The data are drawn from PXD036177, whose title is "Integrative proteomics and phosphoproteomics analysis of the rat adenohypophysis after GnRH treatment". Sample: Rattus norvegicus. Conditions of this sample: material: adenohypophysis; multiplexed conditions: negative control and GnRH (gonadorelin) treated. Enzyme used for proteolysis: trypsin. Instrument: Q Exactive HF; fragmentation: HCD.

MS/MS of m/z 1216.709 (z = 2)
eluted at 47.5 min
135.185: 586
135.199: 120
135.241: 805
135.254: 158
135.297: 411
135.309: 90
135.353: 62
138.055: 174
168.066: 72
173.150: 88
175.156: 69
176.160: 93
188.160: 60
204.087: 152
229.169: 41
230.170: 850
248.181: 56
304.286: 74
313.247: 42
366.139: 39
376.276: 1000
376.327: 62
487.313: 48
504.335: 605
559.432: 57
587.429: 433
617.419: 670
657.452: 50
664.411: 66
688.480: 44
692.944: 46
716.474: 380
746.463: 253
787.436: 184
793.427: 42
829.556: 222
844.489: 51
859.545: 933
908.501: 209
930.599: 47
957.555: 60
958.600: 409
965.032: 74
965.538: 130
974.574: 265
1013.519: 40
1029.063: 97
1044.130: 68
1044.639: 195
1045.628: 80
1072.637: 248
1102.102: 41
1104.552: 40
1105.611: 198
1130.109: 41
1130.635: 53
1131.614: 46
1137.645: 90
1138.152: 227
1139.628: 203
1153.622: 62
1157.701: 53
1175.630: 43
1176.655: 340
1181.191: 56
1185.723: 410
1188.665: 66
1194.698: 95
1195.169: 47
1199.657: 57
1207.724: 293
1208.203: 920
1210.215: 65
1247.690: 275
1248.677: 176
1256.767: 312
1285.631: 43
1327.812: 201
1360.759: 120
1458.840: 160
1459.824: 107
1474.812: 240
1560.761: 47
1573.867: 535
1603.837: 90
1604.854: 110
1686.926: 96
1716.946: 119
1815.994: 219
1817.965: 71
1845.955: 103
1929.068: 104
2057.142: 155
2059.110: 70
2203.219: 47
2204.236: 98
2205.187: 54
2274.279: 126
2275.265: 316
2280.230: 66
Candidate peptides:
#1 (tmt)-K(tmt)ELENLAAMDLELQK(tmt), very high, 99%
Calculated mass: 2431.3965 Da
Bond coverage: 14 of 14
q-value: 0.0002
Species: Rattus norvegicus
Observed mass: 2431.403 Da
Order not shown by the fragments: none
Labelled peaks: {"376.276": "y1", "504.335": "y2", "617.419": "y3", "746.463": "y4", "859.545": "y5", "974.574": "y6", "1105.611": "y7", "1176.655": "y8", "1247.690": "y9", "1360.759": "y10", "1474.812": "y11", "1603.837": "y12", "1716.946": "y13", "587.429": "b1", "716.474": "b2", "829.556": "b3", "958.600": "b4", "1072.637": "b5", "1185.723": "b6", "1256.767": "b7", "1327.812": "b8", "664.411": "b8²⁺", "1458.840": "b9", "1573.867": "b10", "787.436": "b10²⁺", "1815.994": "b12", "908.501": "b12²⁺", "1929.068": "b13", "965.032": "b13²⁺", "2057.142": "b14", "1029.063": "b14²⁺", "487.313": "y2-NH3", "957.555": "y6-NH3", "793.427": "y12-H2O²⁺", "559.432": "a1", "688.480": "a2", "930.599": "a4", "1044.639": "a5", "1208.203": "precursor-NH3²⁺", "230.170": "whole tag", "965.538": "b13²⁺ 13C", "1604.854": "y12 13C"}